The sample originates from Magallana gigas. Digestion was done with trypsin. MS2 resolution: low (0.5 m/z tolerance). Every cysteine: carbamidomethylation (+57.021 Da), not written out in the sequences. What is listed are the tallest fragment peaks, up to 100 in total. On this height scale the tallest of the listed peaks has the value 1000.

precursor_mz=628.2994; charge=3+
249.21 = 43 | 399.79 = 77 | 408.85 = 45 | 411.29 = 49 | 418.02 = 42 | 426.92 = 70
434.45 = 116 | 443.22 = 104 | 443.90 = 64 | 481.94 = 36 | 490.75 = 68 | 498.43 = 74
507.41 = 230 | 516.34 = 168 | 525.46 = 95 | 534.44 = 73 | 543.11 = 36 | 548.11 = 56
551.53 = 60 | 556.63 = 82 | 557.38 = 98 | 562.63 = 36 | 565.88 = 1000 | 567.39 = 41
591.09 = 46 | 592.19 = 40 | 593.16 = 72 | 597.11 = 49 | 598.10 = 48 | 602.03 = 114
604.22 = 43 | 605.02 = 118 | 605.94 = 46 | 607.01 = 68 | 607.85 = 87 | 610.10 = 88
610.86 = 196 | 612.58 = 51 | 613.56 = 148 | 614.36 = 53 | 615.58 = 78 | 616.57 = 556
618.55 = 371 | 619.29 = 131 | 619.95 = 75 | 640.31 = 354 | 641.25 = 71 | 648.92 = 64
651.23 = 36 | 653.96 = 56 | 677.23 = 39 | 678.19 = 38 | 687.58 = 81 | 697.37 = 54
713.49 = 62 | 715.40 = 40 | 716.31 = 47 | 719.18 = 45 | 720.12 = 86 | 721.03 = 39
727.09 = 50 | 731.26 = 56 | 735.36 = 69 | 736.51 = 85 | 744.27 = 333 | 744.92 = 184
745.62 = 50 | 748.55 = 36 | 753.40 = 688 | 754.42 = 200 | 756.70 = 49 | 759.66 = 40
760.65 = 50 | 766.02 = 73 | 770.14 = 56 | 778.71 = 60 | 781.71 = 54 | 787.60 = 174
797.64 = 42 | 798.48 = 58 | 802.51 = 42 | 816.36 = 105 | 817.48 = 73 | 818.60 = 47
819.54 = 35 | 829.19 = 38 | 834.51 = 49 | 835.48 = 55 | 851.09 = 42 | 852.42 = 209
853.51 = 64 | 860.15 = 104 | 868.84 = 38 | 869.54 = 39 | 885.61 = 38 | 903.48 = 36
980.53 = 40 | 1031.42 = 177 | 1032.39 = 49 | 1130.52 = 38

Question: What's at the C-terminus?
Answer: K (lysine).

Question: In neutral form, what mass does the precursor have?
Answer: (m/z − 1.00728) × 3 = 1881.876 Da.

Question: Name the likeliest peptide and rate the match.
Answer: {"HFIDDSTSQVLDNTYK": "near certain, 99%"}

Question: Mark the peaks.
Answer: y3 at 411.29; b8-18^2 at 443.22; y8^2 at 490.75; b9^2 at 516.34; y9-18^2 or y4 at 525.46; b10^2 at 565.88; b11-18^2 at 613.56; y11-18^2 at 619.29; y5 at 640.31; y5 iso1 at 641.25; b6 at 715.40; y6 at 753.40; y6 iso1 at 754.42; b14^2 at 787.60; b7 at 816.36; y7 at 852.42; y7 iso1 at 853.51; b8 at 903.48; y8 at 980.53; b9 at 1031.42; b9 iso1 at 1032.39; b10 at 1130.52

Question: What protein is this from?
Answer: Tumor necrosis factor alpha-induced protein 8 (A0A8W8HY50), residues 64 to 79; it is shared, with other genes numbering 1.

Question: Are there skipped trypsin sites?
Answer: The peptide contains none.

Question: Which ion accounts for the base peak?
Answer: At m/z 565.88 the ion is b10^2, which denotes the first 10 residues (HFIDDSTSQV), charge 2+.

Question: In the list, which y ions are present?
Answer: y3, y5, y6, y7 and y8.